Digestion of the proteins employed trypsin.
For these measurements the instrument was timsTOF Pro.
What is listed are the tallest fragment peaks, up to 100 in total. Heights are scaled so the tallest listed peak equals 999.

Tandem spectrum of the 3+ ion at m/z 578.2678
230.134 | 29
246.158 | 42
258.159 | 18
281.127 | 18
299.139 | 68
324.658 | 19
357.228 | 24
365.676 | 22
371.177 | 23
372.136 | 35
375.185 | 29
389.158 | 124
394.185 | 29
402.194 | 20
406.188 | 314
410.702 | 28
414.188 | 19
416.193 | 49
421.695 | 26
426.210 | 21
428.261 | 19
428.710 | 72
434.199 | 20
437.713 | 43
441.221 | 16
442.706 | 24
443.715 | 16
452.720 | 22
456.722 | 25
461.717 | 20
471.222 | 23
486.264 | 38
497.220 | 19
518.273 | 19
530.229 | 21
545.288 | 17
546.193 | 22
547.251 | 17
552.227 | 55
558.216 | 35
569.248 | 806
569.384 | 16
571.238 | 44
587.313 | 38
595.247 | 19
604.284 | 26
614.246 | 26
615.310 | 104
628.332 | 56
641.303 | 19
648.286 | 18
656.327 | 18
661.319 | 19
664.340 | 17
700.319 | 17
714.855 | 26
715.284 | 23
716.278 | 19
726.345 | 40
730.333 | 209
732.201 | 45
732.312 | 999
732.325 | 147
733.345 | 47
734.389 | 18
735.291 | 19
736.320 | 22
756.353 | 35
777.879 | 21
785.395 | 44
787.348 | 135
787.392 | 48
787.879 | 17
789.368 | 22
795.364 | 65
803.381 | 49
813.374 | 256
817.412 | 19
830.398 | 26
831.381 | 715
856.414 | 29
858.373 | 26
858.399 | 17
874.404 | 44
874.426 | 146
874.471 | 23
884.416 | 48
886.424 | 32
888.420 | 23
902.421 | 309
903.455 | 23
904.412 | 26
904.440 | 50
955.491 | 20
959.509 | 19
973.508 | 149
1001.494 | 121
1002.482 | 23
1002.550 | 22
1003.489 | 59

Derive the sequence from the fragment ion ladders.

In neutral form, the 3+ precursor at m/z 578.2678 has a mass of 1731.782 Da.

Stepping through the y ions from the C-terminus, beginning from water plus a proton (19.018):
y2 246.158: +227.140 = tentatively A + R, or L/I + N, or Q + V, order unknown
y3 406.188: +160.030 = C(+57.02)
y4 569.248: +163.060 = Y
y5 732.312: +163.064 = Y
From the final y ion to the full peptide (MH+): 1000.48 = residues left unassigned

Series: b; read from: N-terminus; start: a proton (1.007):
b(n) 357.228: +356.221 = residues left unassigned
b(n) 486.264: +129.036 = E
b(n) 615.310: +129.046 = E
b(n) 730.333: +115.023 = D
b(n) 831.381: +101.048 = T
b(n) 902.421: +71.040 = A
b(n) 1001.494: +99.073 = V

Putting the steps together: [356.221 Da]EEDTAVYYC[Carbamidomethyl][227.140 Da]. This is not a full sequence.

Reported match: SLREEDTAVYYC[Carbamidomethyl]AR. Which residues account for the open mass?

356.221: SLR, 356.217 by calculation
227.140: AR, 227.138 by calculation
The peptide's calculated mass is 1731.789 Da.

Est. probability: 99%
Interpreted peaks: y2 (246.158); y3 (406.188); y4 (569.248); y5 (732.312); b3 (357.228); b4 (486.264); b5 (615.310); b6 (730.333); b6^2 (365.676); b7 (831.381); b7^2 (416.193); b8 (902.421); b9 (1001.494); y3-NH3 (389.158); y4-NH3 (552.227); y5-NH3 (715.284); b7-H2O (813.374); b8-H2O (884.416); b8-H2O^2 (442.706); a5 (587.313); a8 (874.426)